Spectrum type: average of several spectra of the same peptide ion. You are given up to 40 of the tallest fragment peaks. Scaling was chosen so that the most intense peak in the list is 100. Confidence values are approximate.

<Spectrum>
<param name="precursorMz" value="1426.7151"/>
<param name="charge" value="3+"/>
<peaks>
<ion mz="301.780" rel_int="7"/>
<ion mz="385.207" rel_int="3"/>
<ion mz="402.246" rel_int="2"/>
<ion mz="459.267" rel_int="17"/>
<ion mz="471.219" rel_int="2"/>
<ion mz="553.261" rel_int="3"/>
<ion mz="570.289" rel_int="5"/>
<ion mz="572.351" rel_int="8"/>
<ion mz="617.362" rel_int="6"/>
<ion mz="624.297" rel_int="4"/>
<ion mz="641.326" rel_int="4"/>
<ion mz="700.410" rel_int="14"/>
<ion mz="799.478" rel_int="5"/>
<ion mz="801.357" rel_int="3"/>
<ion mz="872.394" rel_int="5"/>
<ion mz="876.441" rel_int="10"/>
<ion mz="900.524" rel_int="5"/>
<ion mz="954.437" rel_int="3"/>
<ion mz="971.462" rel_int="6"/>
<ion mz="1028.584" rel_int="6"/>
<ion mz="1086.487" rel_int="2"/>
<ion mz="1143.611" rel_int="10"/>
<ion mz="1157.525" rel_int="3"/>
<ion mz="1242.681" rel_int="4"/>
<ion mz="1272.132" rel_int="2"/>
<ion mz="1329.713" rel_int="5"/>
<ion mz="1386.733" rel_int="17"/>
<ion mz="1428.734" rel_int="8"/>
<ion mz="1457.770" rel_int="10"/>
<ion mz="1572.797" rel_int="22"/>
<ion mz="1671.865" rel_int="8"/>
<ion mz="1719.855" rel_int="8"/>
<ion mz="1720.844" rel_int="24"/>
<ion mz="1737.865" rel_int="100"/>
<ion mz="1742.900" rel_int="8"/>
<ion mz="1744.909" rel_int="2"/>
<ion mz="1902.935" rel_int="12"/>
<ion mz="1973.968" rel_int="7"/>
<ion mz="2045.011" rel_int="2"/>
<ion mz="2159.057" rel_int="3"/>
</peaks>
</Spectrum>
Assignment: GEVVNAAC[Carbamidomethyl]AVDAGSVDQTVQLGQVRTASLKQTGATSSAVGFN[Deamidated]I (prob. 60%)
Fragment assignments: 385.207 (b4), 553.261 (b6-NH3), 570.289 (b6), 624.297 (b7-NH3), 641.326 (b7), 801.357 (b8), 872.394 (b9), 954.437 (b10-NH3), 971.462 (b10), 1086.487 (b11), 1157.525 (b12)

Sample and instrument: Derived from Escherichia coli. The data were collected using HCD fragmentation.